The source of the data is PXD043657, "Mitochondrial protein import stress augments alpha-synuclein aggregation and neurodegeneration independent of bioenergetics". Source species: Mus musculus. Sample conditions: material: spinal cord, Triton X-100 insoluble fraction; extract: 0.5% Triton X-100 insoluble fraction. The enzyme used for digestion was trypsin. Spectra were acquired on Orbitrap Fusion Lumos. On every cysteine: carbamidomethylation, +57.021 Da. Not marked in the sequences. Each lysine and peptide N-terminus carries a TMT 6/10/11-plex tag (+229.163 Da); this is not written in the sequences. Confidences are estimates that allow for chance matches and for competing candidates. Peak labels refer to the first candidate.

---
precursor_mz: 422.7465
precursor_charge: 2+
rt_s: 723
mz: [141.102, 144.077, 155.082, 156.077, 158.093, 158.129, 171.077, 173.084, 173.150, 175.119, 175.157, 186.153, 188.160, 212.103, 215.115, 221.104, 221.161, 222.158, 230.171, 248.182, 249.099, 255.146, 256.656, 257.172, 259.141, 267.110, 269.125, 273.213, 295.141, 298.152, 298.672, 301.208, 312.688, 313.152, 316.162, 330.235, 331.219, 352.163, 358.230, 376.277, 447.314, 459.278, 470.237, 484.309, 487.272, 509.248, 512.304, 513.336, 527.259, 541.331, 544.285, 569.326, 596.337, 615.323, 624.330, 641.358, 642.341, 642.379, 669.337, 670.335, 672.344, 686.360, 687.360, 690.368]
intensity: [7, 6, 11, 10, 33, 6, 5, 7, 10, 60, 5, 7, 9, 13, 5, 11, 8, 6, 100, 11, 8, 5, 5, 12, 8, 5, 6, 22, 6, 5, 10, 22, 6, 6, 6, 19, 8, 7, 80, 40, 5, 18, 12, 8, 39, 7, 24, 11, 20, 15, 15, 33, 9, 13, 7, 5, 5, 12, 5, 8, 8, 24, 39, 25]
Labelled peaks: 155.082 = internal GP, 158.093 = y1-NH3+, 175.119 = y1+, 212.103 = internal GPG, 230.171 = intact tag, 259.141 = y2-NH3+, 269.125 = internal GPGG, 273.213 = a1+, 301.208 = b1+, 313.152 = internal PGGT, 316.162 = y3-NH3+, 330.235 = a2+, 358.230 = b2+, 470.237 = y5-NH3+, 484.309 = a4+, 512.304 = b4+, 527.259 = y6-NH3+, 541.331 = a5+, 544.285 = y6+, 569.326 = b5+
Leading candidate: AGPGGTR (0.99)
PTMs: only the fixed ones; Share of listed intensity explained: 52%; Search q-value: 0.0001; From protein: Neurofilament heavy polypeptide (Nefh, P19246); Species: Mus musculus; Measured neutral mass: 843.478 Da; Residues the ladder does not order: P3-G4